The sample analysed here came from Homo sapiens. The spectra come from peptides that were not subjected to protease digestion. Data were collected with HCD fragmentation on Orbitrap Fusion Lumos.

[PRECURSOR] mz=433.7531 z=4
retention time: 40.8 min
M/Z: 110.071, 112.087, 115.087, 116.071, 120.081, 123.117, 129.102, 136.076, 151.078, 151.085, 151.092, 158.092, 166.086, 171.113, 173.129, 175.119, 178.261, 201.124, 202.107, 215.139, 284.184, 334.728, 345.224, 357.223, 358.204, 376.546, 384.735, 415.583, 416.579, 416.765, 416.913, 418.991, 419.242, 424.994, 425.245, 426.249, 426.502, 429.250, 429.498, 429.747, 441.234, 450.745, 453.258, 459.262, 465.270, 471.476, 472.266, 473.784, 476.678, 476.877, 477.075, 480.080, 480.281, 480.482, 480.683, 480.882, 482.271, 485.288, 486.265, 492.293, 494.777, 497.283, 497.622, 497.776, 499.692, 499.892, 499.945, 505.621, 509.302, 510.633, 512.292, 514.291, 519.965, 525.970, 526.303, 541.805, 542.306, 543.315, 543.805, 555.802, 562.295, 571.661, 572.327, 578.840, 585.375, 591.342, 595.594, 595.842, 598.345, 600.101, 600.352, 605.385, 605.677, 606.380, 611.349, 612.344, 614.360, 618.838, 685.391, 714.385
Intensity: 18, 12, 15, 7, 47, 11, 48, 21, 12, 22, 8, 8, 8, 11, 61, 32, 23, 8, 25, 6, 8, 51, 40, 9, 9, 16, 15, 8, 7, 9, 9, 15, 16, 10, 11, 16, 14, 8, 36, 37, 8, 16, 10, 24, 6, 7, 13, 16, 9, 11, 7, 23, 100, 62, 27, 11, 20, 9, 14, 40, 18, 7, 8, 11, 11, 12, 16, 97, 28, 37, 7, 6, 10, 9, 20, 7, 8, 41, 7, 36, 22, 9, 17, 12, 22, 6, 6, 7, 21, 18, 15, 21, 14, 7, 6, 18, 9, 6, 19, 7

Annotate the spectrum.
112.087 (R-NH3 immonium), 120.081 (F immonium), 158.092 (y1-NH3), 173.129 (a2), 175.119 (y1), 201.124 (b2), 345.224 (y3), 357.223 (b3), 358.204 (b6^2+), 376.546 (b10^3+), 415.583 (y11^3+), 416.765 (y7^2+), 429.250 (prec-H2O^4+), 429.498 (prec-NH3^4+), 429.747 (prec-NH3^4+ isotope), 450.745 (b8^2+), 459.262 (y12^3+), 465.270 (y8-NH3^2+), 473.784 (y8^2+), 482.271 (b13^3+), 486.265 (b9^2+), 492.293 (y4), 509.302 (y9^2+), 519.965 (b14^3+), 555.802 (b10-NH3^2+), 578.840 (y10-NH3^2+), 605.385 (y5), 612.344 (b11-NH3^2+), 614.360 (y11-NH3^2+), 685.391 (b12-H2O^2+), 714.385 (b13-NH3^2+)

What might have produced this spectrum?
SLRMARANARLFGIR
Probability correct: 99%

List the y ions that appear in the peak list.
y1, y3, y4, y5, y7, y8, y9, y11 and y12.

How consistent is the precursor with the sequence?
We calculate m/z 433.7532, so the error is -0.3 ppm.

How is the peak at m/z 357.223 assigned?
The identity of the m/z 357.223 peak is b3: the first 3 residues (SLR), charge 1+.